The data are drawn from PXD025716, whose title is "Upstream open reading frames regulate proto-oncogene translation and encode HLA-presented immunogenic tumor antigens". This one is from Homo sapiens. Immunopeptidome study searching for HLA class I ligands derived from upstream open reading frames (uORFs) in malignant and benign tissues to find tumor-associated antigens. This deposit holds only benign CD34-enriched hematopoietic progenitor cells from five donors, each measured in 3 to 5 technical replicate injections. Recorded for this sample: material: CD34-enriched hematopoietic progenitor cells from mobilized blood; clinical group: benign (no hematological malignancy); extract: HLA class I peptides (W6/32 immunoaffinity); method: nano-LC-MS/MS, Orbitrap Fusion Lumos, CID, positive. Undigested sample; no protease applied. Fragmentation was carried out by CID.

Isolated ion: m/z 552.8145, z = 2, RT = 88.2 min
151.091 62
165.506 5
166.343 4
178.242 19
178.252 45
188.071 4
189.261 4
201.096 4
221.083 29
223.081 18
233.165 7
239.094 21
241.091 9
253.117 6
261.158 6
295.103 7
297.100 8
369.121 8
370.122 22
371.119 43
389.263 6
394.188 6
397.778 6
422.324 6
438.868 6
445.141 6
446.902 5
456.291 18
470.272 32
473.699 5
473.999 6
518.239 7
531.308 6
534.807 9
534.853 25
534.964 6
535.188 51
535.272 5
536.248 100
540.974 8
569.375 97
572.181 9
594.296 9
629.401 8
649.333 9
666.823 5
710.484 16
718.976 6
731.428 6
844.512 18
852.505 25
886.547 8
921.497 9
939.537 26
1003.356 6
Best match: RSLVLPWSF
Probability: 99%
Theoretical neutral mass: 1103.6128 Da | Mass error: +1.5 ppm | Explained intensity: 35% | Bonds covered: 4 of 8 | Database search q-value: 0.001 | Protein's organism: Homo sapiens
Assignments: 253.12 y2 | 456.29 b4 | 470.27 b8++ | 518.24 y4-H2O | 536.25 y4 | 569.38 b5 | 649.33 y5 | 852.51 b7 | 939.54 b8